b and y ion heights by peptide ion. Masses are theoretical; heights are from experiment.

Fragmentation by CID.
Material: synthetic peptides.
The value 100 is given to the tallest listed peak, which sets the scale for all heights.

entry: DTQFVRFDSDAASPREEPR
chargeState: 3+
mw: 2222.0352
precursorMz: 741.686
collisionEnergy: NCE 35
mass_to_charge: [976.443, 272.172, 506.762, 1211.533, 1009.474, 607.792, 911.921, 720.823, 1024.969, 677.307, 894.447, 1096.506, 847.400, 471.244, 941.480, 564.276, 1282.570, 401.214, 492.209, 870.443, 530.257, 548.757, 392.209, 1012.517, 606.270, 591.277, 435.725, 1353.607, 686.358, 939.958, 816.890, 866.424, 747.378, 1440.639, 1127.544, 345.140, 1003.988, 769.350, 343.683, 1054.511, 783.411, 1214.576, 374.193, 505.241, 1329.603, 217.082, 1476.671, 738.839]
y: [100.0, 32.5, 25.5, 17.1, 9.2, 8.3, 6.8, 5.8, 3.5, 2.8, 2.4, 2.2, 1.8, 1.8, 1.8, 1.7, 1.6, 1.4, 1.2, 1.2, 1.0, 1.0, 0.9, 0.8, 0.8, 0.8, 0.8, 0.7, 0.7, 0.7, 0.7, 0.7, 0.7, 0.7, 0.6, 0.5, 0.4, 0.4, 0.4, 0.4, 0.4, 0.4, 0.3, 0.2, 0.1, 0.1, 0.1, 0.1]
ion: ["b(17)^2", "y(2)", "y(9)^2", "b(10)", "b(8)", "y(11)^2", "b(16)^2", "b(13)^2", "b(18)^2", "b(12)^2", "b(7)", "b(9)", "b(15)^2", "y(8)^2", "y(8)", "y(10)^2", "b(11)", "y(3)", "b(4)", "y(7)", "y(4)", "b(9)^2", "y(6)^2", "y(9)", "b(10)^2", "b(5)", "y(7)^2", "b(12)", "y(5)", "y(16)^2", "y(14)^2", "y(15)^2", "b(6)", "b(13)", "y(10)", "b(3)", "y(17)^2", "b(14)^2", "y(5)^2", "y(18)^2", "y(6)", "y(11)", "b(6)^2", "b(8)^2", "y(12)", "b(2)", "y(13)", "y(13)^2"]

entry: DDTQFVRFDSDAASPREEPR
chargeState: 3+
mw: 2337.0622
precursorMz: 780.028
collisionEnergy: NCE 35
mass_to_charge: [1033.956, 272.172, 1326.560, 1124.501, 969.435, 607.792, 904.914, 665.305, 1012.517, 1211.533, 1009.474, 738.839, 1329.603, 401.214, 862.405, 530.257, 392.209, 1082.483, 607.236, 1003.988, 1468.634, 1555.666, 564.276, 706.304, 1397.597, 435.725, 699.302, 471.244, 686.358, 870.443, 816.890, 1127.544, 332.109, 866.424, 734.821, 606.270, 941.480, 460.167, 783.411, 1054.511, 231.061, 1214.576, 343.683, 505.241, 1652.719]
y: [100.0, 32.1, 23.2, 12.3, 11.9, 11.4, 3.4, 1.9, 1.9, 1.6, 1.5, 1.4, 1.3, 1.3, 1.2, 1.0, 0.8, 0.8, 0.8, 0.7, 0.7, 0.7, 0.6, 0.5, 0.5, 0.5, 0.5, 0.4, 0.4, 0.3, 0.3, 0.3, 0.3, 0.2, 0.2, 0.2, 0.2, 0.2, 0.1, 0.1, 0.1, 0.1, 0.1, 0.1, 0.1]
ion: ["b(18)^2", "y(2)", "b(11)", "b(9)", "b(17)^2", "y(11)^2", "b(16)^2", "y(12)^2", "y(9)", "b(10)", "b(8)", "y(13)^2", "y(12)", "y(3)", "b(7)", "y(4)", "y(6)^2", "b(19)^2", "b(5)", "y(17)^2", "b(13)", "b(14)", "y(10)^2", "b(6)", "b(12)", "y(7)^2", "b(12)^2", "y(8)^2", "y(5)", "y(7)", "y(14)^2", "y(10)", "b(3)", "y(15)^2", "b(13)^2", "b(10)^2", "y(8)", "b(4)", "y(6)", "y(18)^2", "b(2)", "y(11)", "y(5)^2", "b(8)^2", "b(15)"]

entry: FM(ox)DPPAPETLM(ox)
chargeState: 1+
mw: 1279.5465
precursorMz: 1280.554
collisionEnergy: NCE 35
mass_to_charge: [871.423, 1115.508, 606.280, 986.450, 675.281, 901.376, 1002.424, 774.370, 677.317, 772.333, 1133.485, 380.185, 509.228, 604.244, 507.191, 410.138]
y: [100.0, 66.1, 63.0, 20.1, 15.0, 11.8, 10.8, 6.2, 1.5, 1.1, 0.7, 0.6, 0.5, 0.4, 0.3, 0.3]
ion: ["y(8)", "b(10)", "y(5)", "y(9)", "b(6)", "b(8)", "b(9)", "y(7)", "y(6)", "b(7)", "y(10)", "y(3)", "y(4)", "b(5)", "b(4)", "b(3)"]

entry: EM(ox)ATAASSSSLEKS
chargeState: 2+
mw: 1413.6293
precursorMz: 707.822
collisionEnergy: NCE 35
mass_to_charge: [824.400, 895.437, 966.474, 737.368, 1138.559, 650.336, 1181.499, 1067.521, 563.304, 591.244, 234.145, 363.187, 476.271, 655.301, 643.301, 678.276, 520.207, 1052.456, 277.085, 348.122, 449.170, 569.783, 765.308, 852.340, 534.264, 939.372, 483.741, 448.222, 369.187]
y: [100.0, 91.1, 58.5, 35.9, 25.6, 21.8, 19.9, 19.7, 19.6, 12.3, 11.6, 10.4, 10.1, 7.1, 6.2, 5.8, 5.7, 4.6, 4.4, 4.1, 3.4, 3.3, 2.8, 2.4, 1.0, 0.7, 0.4, 0.3, 0.3]
ion: ["y(8)", "y(9)", "y(10)", "y(7)", "y(12)", "y(6)", "b(12)", "y(11)", "y(5)", "b(6)", "y(2)", "y(3)", "y(4)", "b(13)^2", "y(13)^2", "b(7)", "b(5)", "b(11)", "b(2)", "b(3)", "b(4)", "y(12)^2", "b(8)", "b(9)", "y(11)^2", "b(10)", "y(10)^2", "y(9)^2", "y(7)^2"]

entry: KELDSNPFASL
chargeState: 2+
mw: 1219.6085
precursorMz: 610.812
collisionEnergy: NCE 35
mass_to_charge: [545.264, 1002.489, 534.292, 687.331, 219.134, 931.452, 501.748, 1089.521, 573.288, 486.256, 371.229, 850.394, 290.171, 648.335, 735.367, 466.230, 963.478, 784.384, 437.239, 258.145, 392.695, 1092.521, 287.148]
y: [100.0, 91.1, 46.1, 35.7, 35.0, 26.0, 23.8, 8.2, 8.2, 7.2, 6.6, 6.6, 6.3, 6.1, 3.9, 2.3, 2.3, 2.0, 2.0, 1.0, 1.0, 0.4, 0.3]
ion: ["b(10)^2", "b(9)", "y(5)", "b(6)", "y(2)", "b(8)", "b(9)^2", "b(10)", "b(5)", "b(4)", "b(3)", "y(8)", "y(3)", "y(6)", "y(7)", "b(8)^2", "y(9)", "b(7)", "y(4)", "b(2)", "b(7)^2", "y(10)", "b(5)^2"]

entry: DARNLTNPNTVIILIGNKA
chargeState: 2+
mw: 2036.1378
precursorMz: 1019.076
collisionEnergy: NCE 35
mass_to_charge: [961.563, 974.552, 1422.770, 785.390, 1648.938, 1535.854, 1309.686, 1196.602, 996.486, 655.347, 1252.762, 841.551, 728.466, 711.889, 615.382, 598.805, 940.619, 389.214, 1097.533, 768.431, 882.443, 671.347, 853.483, 502.298, 1705.960, 824.973, 1366.805, 910.505, 570.299, 1820.002, 734.430, 549.270, 1155.710, 1041.667, 1467.853, 457.215, 1694.980, 1580.937, 343.172, 578.358, 521.337, 332.193, 1851.081]
y: [100.0, 45.2, 26.4, 26.2, 22.1, 19.4, 19.4, 18.6, 17.8, 13.3, 12.5, 12.2, 11.0, 10.9, 10.4, 10.3, 8.9, 6.8, 6.8, 6.8, 6.8, 6.4, 5.8, 5.6, 5.1, 4.9, 4.9, 4.8, 4.2, 3.9, 3.3, 2.6, 2.2, 2.1, 1.9, 1.8, 1.3, 1.2, 1.2, 1.1, 1.1, 0.8, 0.2]
ion: ["y(18)^2", "b(18)^2", "b(13)", "b(7)", "b(15)", "b(14)", "b(12)", "b(11)", "b(9)", "b(12)^2", "y(12)", "y(8)", "y(7)", "b(13)^2", "y(6)", "b(11)^2", "y(9)", "y(4)", "b(10)", "b(14)^2", "b(8)", "b(6)", "b(16)^2", "y(5)", "b(16)", "b(15)^2", "y(13)", "b(17)^2", "b(5)", "b(17)", "y(14)^2", "b(10)^2", "y(11)", "y(10)", "y(14)", "b(4)", "y(16)", "y(15)", "b(3)", "y(11)^2", "y(10)^2", "y(3)", "y(17)"]